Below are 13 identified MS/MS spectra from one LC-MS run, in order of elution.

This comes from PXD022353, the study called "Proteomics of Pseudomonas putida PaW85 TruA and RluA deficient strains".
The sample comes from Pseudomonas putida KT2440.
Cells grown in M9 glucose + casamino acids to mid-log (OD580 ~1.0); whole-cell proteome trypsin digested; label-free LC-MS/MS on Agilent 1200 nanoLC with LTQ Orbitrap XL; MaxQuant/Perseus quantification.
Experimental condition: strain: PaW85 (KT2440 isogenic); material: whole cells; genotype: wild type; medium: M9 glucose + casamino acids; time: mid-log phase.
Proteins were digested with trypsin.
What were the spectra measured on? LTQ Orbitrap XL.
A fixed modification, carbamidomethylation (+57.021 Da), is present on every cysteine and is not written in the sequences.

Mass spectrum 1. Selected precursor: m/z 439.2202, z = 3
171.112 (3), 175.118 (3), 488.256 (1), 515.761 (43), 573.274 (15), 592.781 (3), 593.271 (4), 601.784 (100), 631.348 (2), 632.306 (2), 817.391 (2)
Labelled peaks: 175.118: y1 +R, 488.256: y4 +GQQ, 632.306: y6 +GS, 817.391: y9 +GGA, 515.761: y11^2 +GR, 573.274: y12^2 +D, 601.784: y13^2 +G, 171.112: b2 +IG, 592.781: y13-H2O^2, 593.271: y13-NH3^2
Suggested sequence: IGDGRGGAGSGQQR
ID confidence: firm, 99%
Precursor mass error: -0.1 ppm
Explained intensity: 99%
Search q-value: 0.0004

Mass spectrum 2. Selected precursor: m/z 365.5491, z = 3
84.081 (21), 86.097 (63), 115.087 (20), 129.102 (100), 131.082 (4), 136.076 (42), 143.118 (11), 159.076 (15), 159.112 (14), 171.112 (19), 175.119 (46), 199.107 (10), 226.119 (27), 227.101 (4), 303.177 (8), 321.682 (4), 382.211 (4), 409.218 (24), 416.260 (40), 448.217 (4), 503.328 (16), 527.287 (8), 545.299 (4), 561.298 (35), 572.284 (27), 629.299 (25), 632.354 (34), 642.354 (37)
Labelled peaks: 175.119: y1 +R, 303.177: y2 +Q, 416.260: y3 +L, 545.299: y4 +E, 642.354: y5 +P, 321.682: y5^2, 527.287: y4-H2O, 84.081: imm(K-NH3), 86.097: imm(L/I)
Suggested sequence: VKPQPELQR
ID confidence: firm, 99%
Precursor mass error: +1.0 ppm
Explained intensity: 35%
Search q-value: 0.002

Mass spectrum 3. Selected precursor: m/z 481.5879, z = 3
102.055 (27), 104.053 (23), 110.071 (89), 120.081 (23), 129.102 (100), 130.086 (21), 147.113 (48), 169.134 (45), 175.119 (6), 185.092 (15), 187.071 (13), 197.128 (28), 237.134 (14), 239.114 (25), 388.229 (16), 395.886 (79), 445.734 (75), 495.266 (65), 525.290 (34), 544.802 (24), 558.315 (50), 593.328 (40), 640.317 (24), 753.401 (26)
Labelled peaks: 175.119: y1 +R, 388.229: y4 +GVG, 525.290: y5 +H, 640.317: y6 +D, 753.401: y7 +I, 445.734: y8^2 +H, 495.266: y9^2 +V, 544.802: y10^2 +V, 593.328: y11^2 +P, 395.886: y11^3, 187.071: b2 +EG, 102.055: a1, 169.134: PV-CO internal, 197.128: PV internal, 237.134: VH internal, 110.071: imm(H)
Suggested sequence: EGAPVVHIDHGVGR
ID confidence: firm, 99%
Precursor mass error: -0.5 ppm
Explained intensity: 67%
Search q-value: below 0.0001

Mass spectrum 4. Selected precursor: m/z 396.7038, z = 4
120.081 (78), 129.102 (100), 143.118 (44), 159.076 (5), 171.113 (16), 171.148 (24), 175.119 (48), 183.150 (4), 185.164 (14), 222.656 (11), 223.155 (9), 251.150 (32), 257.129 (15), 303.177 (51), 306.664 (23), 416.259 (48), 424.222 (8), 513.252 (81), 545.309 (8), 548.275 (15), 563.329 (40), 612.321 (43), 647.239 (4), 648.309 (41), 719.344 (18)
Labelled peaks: 175.119: y1 +R, 513.252: y5, 257.129: y5^2, 612.321: y6 +V, 306.664: y6^2, 647.239: b5
Suggested sequence: DQKCDLIVVGSHGR
ID confidence: good, 90%
Precursor mass error: -1.6 ppm
Explained intensity: 28%
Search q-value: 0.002

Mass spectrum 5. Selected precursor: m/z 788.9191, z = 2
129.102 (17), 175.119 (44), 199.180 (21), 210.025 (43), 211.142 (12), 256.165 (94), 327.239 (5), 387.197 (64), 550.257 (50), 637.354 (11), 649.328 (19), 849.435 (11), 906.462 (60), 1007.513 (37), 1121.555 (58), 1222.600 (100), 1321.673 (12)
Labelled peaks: 175.119: y1 +R, 387.197: y3 +PD, 550.257: y4 +Y, 649.328: y5 +V, 849.435: y7 +SI, 906.462: y8 +G, 1007.513: y9 +T, 1121.555: y10 +N, 1222.600: y11 +T, 1321.673: y12 +V, 256.165: b3 +VGV, 129.102: a2
Suggested sequence: VGVVTNTGSIVYPDR
ID confidence: firm, 99%
Precursor mass error: -1.3 ppm
Explained intensity: 86%
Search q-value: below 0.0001

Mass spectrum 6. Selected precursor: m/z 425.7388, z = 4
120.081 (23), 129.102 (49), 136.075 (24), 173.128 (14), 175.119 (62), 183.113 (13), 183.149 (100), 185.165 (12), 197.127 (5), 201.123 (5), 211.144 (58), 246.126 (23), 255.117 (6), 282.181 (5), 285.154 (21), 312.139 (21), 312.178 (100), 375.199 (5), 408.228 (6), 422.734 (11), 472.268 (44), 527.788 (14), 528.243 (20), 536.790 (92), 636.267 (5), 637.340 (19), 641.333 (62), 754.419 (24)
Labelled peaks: 175.119: y1 +R, 375.199: y3 +AE, 422.734: y7^2, 472.268: y8^2 +V, 536.790: y9^2 +E, 201.123: b2 +VT, 527.788: y9-H2O^2, 183.113: b2-H2O, 282.181: b3-H2O, 173.128: a2
Suggested sequence: VTVQSLEVVRVDAER
ID confidence: good, 90%
Precursor mass error: -0.2 ppm
Explained intensity: 31%
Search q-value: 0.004

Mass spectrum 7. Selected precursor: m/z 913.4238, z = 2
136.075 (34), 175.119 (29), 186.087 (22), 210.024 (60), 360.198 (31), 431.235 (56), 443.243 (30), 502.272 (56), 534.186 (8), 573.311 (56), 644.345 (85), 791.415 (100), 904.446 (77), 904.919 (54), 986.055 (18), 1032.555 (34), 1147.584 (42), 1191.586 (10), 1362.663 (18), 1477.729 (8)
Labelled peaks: 175.119: y1 +R, 360.198: y3 +GQ, 431.235: y4 +A, 502.272: y5 +A, 573.311: y6 +A, 644.345: y7 +A, 791.415: y8 +F, 1032.555: y10 +QL, 1147.584: y11 +D, 1362.663: y13 +SQ, 186.087: b2 +QG, 534.186: b5-NH3, 904.919: prec-NH3^2, 136.075: imm(Y)
Suggested sequence: QGYDSQDQLFAAAAGQR
ID confidence: firm, 99%
Precursor mass error: -3.3 ppm
Explained intensity: 76%
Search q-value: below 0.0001

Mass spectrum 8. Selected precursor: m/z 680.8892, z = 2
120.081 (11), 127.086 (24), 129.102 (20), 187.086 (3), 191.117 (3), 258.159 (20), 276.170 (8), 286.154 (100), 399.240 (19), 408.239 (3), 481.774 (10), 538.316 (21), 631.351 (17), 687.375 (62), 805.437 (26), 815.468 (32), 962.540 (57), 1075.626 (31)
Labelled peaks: 687.375: y7, 815.468: y8 +K, 408.239: y8^2, 962.540: y9 +F, 481.774: y9^2, 1075.626: y10 +I, 538.316: y10^2, 631.351: y11^2 +W, 286.154: b2 +VW, 399.240: b3 +I, 258.159: a2, 276.170: FK internal, 120.081: imm(F)
Suggested sequence: VWIFKGEVIGGR
ID confidence: good, 90%
Precursor mass error: -1.8 ppm
Explained intensity: 84%
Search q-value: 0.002

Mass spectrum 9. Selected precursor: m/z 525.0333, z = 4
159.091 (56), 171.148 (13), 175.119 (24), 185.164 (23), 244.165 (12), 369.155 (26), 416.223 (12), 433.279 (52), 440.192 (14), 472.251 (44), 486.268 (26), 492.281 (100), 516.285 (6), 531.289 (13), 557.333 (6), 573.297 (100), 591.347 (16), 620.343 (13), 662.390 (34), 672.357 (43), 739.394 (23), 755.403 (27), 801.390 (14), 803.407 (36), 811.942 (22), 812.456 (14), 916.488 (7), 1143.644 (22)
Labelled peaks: 175.119: y1 +R, 486.268: y4 +PVD, 573.297: y5 +S, 672.357: y6 +V, 803.407: y7 +M, 916.488: y8 +L, 739.394: y13^2, 620.343: b6, 531.289: b5-H2O, 812.456: b8-H2O
Suggested sequence: KYGVTAPIDVHLMVSPVDR
ID confidence: good, 90%
Precursor mass error: -2.3 ppm
Explained intensity: 37%
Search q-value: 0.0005

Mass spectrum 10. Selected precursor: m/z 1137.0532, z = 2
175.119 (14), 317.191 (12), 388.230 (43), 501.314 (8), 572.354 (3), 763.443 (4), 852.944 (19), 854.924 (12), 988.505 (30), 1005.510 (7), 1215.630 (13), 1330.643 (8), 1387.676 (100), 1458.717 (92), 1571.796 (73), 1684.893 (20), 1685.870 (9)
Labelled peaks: 175.119: y1 +R, 317.191: y3 +AA, 388.230: y4 +A, 501.314: y5 +I, 572.354: y6 +A, 988.505: y10, 1215.630: y12 +NI, 1330.643: y13 +D, 1387.676: y14 +G, 1458.717: y15 +A, 1571.796: y16 +L, 1684.893: y17 +I
Suggested sequence: GAQNGCILAGDNISEEAAIAAAR selected as M+1
ID confidence: good, 90%
Explained intensity: 89%

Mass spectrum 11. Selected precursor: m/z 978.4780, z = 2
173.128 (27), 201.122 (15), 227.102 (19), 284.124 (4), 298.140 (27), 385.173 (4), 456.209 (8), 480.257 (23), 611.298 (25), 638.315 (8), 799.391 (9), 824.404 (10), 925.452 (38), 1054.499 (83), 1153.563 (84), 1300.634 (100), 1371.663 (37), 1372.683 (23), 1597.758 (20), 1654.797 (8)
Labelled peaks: 480.257: y4, 611.298: y5 +M, 824.404: y7 +NV, 925.452: y8 +T, 1054.499: y9 +E, 1153.563: y10 +V, 1300.634: y11 +F, 1371.663: y12 +A, 1597.758: y14 +PE, 799.391: y14^2, 1654.797: y15 +G, 201.122: b2 +SI, 638.315: b7-H2O, 173.128: a2, 227.102: PE internal, 284.124: GPE internal, 298.140: PEA internal, 385.173: TGPE internal
Suggested sequence: SITGPEAFVETNVMGTFR
ID confidence: firm, 99%
Precursor mass error: -2.3 ppm
Explained intensity: 94%
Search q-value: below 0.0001

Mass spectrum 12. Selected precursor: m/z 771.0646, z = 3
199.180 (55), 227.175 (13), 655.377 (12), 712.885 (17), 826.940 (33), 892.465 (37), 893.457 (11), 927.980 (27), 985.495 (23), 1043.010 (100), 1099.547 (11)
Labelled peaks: 655.377: y11^2, 712.885: y12^2 +D, 826.940: y14^2 +LD, 892.465: y15^2 +M, 927.980: y16^2 +A, 985.495: y17^2 +D, 1043.010: y18^2 +D, 1099.547: y19^2 +L, 227.175: b2 +LL, 199.180: a2
Suggested sequence: LLDDAMLDDILRPENMIAPR
ID confidence: good, 90%
Precursor mass error: +0.3 ppm
Explained intensity: 97%
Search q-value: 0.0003

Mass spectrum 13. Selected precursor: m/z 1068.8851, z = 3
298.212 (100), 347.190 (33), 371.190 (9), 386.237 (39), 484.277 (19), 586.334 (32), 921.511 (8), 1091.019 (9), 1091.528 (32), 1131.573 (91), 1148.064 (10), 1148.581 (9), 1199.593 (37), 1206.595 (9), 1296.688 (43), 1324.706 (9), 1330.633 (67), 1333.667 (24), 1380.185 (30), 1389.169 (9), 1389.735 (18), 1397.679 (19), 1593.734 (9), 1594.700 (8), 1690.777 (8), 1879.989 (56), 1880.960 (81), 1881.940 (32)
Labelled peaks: 347.190: y3 +AEK, 921.511: y8, 1199.593: y10 +DY, 1330.633: y11 +M, 1091.019: y19^2, 1397.679: y25^2, 298.212: b3 +ALL, 1389.169: y25-NH3^2
Suggested sequence: ALLLENGSIIKDGPPEQVMDYYNALIAEK
ID confidence: good, 90%
Precursor mass error: -2.8 ppm
Explained intensity: 33%
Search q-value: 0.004